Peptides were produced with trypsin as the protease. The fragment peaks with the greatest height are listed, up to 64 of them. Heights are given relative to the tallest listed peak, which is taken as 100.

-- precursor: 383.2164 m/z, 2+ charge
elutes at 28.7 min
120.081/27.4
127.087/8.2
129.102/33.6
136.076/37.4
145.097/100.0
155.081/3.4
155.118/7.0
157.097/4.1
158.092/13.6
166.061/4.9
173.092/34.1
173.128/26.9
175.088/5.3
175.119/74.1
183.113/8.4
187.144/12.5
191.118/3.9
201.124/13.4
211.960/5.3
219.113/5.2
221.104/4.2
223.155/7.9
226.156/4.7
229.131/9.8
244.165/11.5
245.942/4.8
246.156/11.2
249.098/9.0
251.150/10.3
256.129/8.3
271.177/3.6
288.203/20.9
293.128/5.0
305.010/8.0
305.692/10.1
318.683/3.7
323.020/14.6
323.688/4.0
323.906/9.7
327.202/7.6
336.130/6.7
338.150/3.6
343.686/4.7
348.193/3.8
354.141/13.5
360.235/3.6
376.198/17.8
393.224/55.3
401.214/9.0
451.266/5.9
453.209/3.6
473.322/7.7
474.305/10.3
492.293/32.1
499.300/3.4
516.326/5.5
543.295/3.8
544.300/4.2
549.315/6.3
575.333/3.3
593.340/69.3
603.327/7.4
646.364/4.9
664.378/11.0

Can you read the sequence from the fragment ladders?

From precursor m/z 383.2164 and charge 2+, the neutral mass comes to 764.418 Da.

y ladder as read from the C-terminus, with water plus a proton (19.018) as the base:
y1 175.119: +156.101 = R
y2 246.156: +71.037 = A
y3 393.224: +147.068 = F
y4 492.293: +99.069 = V
y5 593.340: +101.047 = T
y6 664.378: +71.038 = A
From the last y ion to the whole peptide (MH+): 101.05 = T

TATVFAR is the matched peptide, and its calculated mass is 764.418 Da.

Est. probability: 0.99
Peak assignments:
ion	m/z
a2	145.097
y1	175.119
y5	593.340
y3	393.224
b2	173.092
y4	492.293
imm. F	120.081
int TV-CO	173.128
y3-NH3	376.198
y1-NH3	158.092
int TV	201.124
y2	246.156
y6	664.378
y2-NH3	229.131
int TV-H2O	183.113
b3-H2O	256.129
int FA	219.113
y6-H2O	646.364
y6-H2O++	323.688
int FA-CO	191.118
int TVF	348.193
b2-H2O	155.081
y5-H2O	575.333